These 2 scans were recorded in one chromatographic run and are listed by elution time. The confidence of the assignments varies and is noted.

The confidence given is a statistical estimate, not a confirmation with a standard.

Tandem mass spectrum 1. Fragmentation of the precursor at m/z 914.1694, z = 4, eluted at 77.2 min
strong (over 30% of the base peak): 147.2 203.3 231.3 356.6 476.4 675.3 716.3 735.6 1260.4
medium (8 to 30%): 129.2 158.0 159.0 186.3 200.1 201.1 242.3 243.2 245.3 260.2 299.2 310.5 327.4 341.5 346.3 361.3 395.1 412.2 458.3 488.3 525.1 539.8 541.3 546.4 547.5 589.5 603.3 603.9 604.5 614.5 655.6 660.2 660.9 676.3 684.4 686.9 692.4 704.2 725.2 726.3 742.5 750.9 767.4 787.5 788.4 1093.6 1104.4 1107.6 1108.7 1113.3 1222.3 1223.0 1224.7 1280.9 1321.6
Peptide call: MVDEDQDEEEEKDSILGQLQNLQNM(ox)DLDTIK selected as M+2
Estimated confidence: uncertain
Alternative assignments: MVDEDQDEEEEKDSILGQLQN(deam)LQNM(ox)DLDTIK selected as M+1 (outside chance)
A deamidated peptide is hard to tell from a heavier isotope of the unmodified one.
Assignments for the first candidate:
- y1-18, 129.2
- y1, 147.2
- a2, 203.3
- b2, 231.3
- y2-18, 242.3
- y2-17, 243.2
- y2, 260.2
- b3, 346.3
- y3, 361.3
- y4-18, 458.3
- y4, 476.4
- y9^2, 547.5
- y5, 589.5
- y10^2, 603.9
- y11^2, 660.9
- b11^2, 675.3
- y9, 1093.6
- a11, 1321.6

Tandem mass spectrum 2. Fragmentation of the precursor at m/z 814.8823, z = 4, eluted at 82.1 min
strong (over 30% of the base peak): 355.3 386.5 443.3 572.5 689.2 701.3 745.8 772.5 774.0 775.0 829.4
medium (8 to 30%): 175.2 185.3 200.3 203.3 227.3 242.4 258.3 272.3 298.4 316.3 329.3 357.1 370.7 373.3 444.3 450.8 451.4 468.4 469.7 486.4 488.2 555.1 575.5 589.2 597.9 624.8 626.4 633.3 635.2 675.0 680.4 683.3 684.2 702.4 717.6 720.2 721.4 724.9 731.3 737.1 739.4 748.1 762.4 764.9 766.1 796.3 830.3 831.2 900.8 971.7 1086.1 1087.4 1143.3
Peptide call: DSLGDFIEHYAQLGPSSPEQLAAGAEEGGGPR selected as M+1
Estimated confidence: uncertain
Alternative assignments: DSLGDFIEHYAQLGPSSPEQ(deam)LAAGAEEGGGPR (outside chance); DSLGDFIEHYAQ(deam)LGPSSPEQLAAGAEEGGGPR (outside chance)
Protein match: Transcriptional regulator protein Pur-beta (Purb, O35295)
Assignments for the first candidate:
- y1 or a2, 175.2
- b2, 203.3
- y2, 272.3
- b3, 316.3
- y3, 329.3
- b4-18, 355.3
- b4, 373.3
- y4, 386.5
- y5, 443.3
- y5 isotope, 444.3
- y10^2, 450.8
- y11^2, 486.4
- b5, 488.2
- y6, 572.5
- b6, 635.2
- b12^2, 689.2
- y7, 701.3
- y7 isotope, 702.4
- b13^2, 745.8
- y8, 772.5
- b14^2, 774.0
- y9, 829.4
- y9 isotope, 830.3
- b17-18^2 or y10, 900.8
- y11, 971.7
- b21^2, 1143.3

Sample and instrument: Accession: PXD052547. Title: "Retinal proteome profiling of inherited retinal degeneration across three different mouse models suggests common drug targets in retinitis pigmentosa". Species sampled: Mus musculus. Sample details: material: retina; genotype: RhoP23H/WT heterozygous; health: retinitis pigmentosa model (autosomal dominant). Digestion: trypsin. Data were collected with HCD fragmentation on Orbitrap Fusion Lumos. Expect fragment mass errors of up to 0.5 m/z.